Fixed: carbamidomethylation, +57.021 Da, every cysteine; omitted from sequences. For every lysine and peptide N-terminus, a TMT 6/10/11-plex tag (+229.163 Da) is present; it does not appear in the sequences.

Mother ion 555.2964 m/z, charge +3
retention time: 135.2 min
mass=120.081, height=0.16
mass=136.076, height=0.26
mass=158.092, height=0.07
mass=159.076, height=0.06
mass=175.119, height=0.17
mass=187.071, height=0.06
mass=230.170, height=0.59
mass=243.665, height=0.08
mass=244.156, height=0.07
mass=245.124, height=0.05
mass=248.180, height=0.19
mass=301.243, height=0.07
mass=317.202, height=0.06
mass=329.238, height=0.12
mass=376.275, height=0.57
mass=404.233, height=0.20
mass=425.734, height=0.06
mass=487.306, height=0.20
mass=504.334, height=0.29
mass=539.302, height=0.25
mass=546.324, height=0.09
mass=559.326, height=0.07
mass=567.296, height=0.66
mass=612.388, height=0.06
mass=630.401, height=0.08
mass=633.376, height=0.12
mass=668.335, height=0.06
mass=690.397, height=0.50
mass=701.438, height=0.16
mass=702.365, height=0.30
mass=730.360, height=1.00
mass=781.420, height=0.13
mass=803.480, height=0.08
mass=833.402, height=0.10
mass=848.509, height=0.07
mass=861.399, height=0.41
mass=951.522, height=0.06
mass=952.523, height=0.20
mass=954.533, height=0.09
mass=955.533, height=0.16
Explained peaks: 376.275 is y1 | 504.334 is y2 | 633.376 is y3 | 690.397 is y4 | 803.480 is y5 | 317.202 is b1 | 404.233 is b2 | 567.296 is b3 | 730.360 is b4 | 861.399 is b5 | 487.306 is y2-NH3 | 244.156 is y2-NH3^2 | 539.302 is a3 | 702.365 is a4 | 833.402 is a5 | 159.076 is int(GE-CO) | 187.071 is int(GE) | 136.076 is imm(Y) | 230.170 is whole tag
Proposed sequence: SSYYMIGEQK, probability 0.99
Mods: only the fixed ones
Chemical formula: C69[13C]8H120N14[15N]2O22S
Precursor mass error: -1.2 ppm
Bonds covered: 9 of 9
Source protein: Nicotinamide N-methyltransferase (NNMT, P40261)
Location: 201-210
Residues whose order the peaks leave open: none

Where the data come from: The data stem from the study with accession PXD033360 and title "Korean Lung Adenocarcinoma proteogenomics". The sample comes from Homo sapiens. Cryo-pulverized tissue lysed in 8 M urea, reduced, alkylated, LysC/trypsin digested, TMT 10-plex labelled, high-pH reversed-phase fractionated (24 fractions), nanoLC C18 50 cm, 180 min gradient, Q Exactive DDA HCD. Sample details: material: lung tissue; clinical group: never-smoker lung adenocarcinoma without EGFR or ALK alteration; extract: tryptic peptides, high-pH reversed-phase fraction, global proteome; fraction: 22. Cleavage enzyme: trypsin. Spectra from Q Exactive, fragmentation method HCD.